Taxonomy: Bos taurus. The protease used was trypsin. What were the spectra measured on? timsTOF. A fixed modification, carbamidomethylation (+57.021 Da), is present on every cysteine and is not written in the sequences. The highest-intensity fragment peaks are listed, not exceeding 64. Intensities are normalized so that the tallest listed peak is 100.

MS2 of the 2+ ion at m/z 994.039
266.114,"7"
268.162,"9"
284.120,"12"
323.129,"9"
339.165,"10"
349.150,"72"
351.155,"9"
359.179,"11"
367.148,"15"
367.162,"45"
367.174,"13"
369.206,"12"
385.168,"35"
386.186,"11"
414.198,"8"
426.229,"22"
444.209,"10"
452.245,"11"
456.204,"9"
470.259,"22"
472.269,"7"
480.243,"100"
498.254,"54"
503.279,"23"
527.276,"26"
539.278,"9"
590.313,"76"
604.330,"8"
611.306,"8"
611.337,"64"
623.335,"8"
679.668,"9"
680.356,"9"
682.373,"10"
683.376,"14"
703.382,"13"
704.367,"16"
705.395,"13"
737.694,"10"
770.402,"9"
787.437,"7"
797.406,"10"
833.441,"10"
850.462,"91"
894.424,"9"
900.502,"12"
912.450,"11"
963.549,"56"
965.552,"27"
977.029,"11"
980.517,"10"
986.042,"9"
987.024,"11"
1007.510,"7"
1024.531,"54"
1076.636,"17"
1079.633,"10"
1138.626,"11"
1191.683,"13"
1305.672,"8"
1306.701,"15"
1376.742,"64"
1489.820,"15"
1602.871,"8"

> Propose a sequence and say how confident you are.
(pyro)-QATTIIADNIIFLSDQIK, 99%

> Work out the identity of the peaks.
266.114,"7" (b3-H2O)
268.162,"9" (?)
284.120,"12" (b3)
323.129,"9" (?)
339.165,"10" (?)
349.150,"72" (?)
351.155,"9" (?)
359.179,"11" (?)
367.148,"15" (?)
367.162,"45" (b4-H2O)
367.174,"13" (?)
369.206,"12" (?)
385.168,"35" (b4)
386.186,"11" (?)
414.198,"8" (IADN internal)
426.229,"22" (?)
444.209,"10" (LSDQ internal)
452.245,"11" (?)
456.204,"9" (?)
470.259,"22" (a5)
472.269,"7" (?)
480.243,"100" (b5-H2O)
498.254,"54" (b5)
503.279,"23" (y4)
527.276,"26" (?)
539.278,"9" (?)
590.313,"76" (y5)
604.330,"8" (?)
611.306,"8" (?)
611.337,"64" (b6)
623.335,"8" (?)
679.668,"9" (?)
680.356,"9" (y12-NH3^2)
682.373,"10" (b7)
683.376,"14" (?)
703.382,"13" (?)
704.367,"16" (?)
705.395,"13" (?)
737.694,"10" (?)
770.402,"9" (?)
787.437,"7" (?)
797.406,"10" (b8)
833.441,"10" (y7-NH3)
850.462,"91" (y7)
894.424,"9" (b9-NH3)
900.502,"12" (?)
912.450,"11" (?)
963.549,"56" (y8)
965.552,"27" (?)
977.029,"11" (?)
980.517,"10" (?)
986.042,"9" (?)
987.024,"11" (?)
1007.510,"7" (b10-NH3)
1024.531,"54" (b10)
1076.636,"17" (y9)
1079.633,"10" (?)
1138.626,"11" (?)
1191.683,"13" (?)
1305.672,"8" (?)
1306.701,"15" (?)
1376.742,"64" (y12)
1489.820,"15" (y13)
1602.871,"8" (?)

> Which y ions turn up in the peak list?
y4, y5, y7, y8, y9, y12 and y13.

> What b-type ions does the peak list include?
b3, b4, b5, b6, b7, b8 and b10.